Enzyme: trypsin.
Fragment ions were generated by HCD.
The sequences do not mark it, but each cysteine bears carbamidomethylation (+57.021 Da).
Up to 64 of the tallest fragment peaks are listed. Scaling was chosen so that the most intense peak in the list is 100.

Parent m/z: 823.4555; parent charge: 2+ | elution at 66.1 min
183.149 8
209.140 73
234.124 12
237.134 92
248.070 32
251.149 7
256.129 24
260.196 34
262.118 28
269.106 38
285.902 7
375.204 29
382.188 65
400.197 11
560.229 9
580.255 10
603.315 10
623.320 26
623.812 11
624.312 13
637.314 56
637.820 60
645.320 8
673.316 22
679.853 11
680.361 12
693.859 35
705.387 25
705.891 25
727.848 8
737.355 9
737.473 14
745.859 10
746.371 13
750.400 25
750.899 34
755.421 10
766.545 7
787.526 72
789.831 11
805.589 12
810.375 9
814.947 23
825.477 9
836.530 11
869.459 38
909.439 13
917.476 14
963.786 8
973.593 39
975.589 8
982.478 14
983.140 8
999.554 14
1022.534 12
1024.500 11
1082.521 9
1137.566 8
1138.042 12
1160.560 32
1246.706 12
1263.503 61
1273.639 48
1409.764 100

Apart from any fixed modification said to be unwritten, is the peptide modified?
No, none.

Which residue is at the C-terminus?
Lysine [K].

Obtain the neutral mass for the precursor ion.
1644.896 Da, calculated as (m/z − 1.00728) × 2.

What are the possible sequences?
HVYCLHVINHILK (0.99)

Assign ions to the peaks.
209.14  a2
237.13  b2
251.15  LH internal
260.20  y2
382.19  b3-H2O
400.20  b3
560.23  b4
637.31  b10^2
637.82  b10^2 iso1
645.32  a5
673.32  b5
693.86  b11^2
705.39  y11^2
705.89  y11^2 iso1
737.47  y6
750.40  b12^2
750.90  b12^2 iso1
810.38  b6
814.95  precursor-NH3^2
836.53  y7
909.44  b7
973.59  y8
1022.53  b8
1246.71  y10
1273.64  b10
1409.76  y11

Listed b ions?
b2, b3, b4, b5, b6, b7, b8, b10, b11 and b12.

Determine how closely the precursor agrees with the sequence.
The theoretical value, m/z 823.4534, yields a relative error of +2.5 ppm.

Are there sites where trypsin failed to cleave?
Zero.

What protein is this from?
U3 small nucleolar RNA-associated protein 25 homolog (UTP25, Q68CQ4), residues 308 to 320.